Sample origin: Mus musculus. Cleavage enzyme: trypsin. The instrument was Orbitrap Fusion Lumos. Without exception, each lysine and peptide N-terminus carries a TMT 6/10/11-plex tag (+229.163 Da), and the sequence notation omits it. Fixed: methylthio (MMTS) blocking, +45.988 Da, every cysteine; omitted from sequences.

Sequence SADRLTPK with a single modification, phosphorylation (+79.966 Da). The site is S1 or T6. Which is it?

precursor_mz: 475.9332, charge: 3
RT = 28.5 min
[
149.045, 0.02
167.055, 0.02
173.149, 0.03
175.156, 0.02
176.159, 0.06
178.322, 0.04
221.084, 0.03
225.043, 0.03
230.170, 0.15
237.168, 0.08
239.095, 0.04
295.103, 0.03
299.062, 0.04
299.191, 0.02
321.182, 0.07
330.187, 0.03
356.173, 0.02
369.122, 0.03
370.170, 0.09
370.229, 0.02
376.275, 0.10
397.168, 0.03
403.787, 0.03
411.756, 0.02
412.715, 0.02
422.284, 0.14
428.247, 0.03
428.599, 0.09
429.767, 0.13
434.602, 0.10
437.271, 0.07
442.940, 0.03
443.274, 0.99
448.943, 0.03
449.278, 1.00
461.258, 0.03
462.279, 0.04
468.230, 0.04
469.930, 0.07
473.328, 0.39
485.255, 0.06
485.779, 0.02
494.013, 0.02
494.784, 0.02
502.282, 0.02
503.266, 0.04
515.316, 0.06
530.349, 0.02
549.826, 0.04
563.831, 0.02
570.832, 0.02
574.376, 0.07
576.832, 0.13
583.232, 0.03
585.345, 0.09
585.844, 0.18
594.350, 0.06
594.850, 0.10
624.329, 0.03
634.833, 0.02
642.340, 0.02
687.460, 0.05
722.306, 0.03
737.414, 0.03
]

S1, not T6, is consistent with b4^2 at 370.170, y5^2 at 422.284 and y3 at 574.376. The position is S1, as in S(+79.97)ADRLTPK.

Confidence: confident, 99%
Peak assignments:
376.275 y1
473.328 y2
237.168 y2^2
574.376 y3
687.460 y4
422.284 y5^2
515.316 y7^2
397.168 b1
583.232 b3
370.170 b4^2
370.229 b2-H3PO4
485.255 b3-H3PO4
722.306 b4-NH3
321.182 b4-H3PO4^2
428.247 b6-H3PO4^2
468.230 b6-H2O^2
443.274 p-H3PO4^3
469.930 p-H2O^3
230.170 intact tag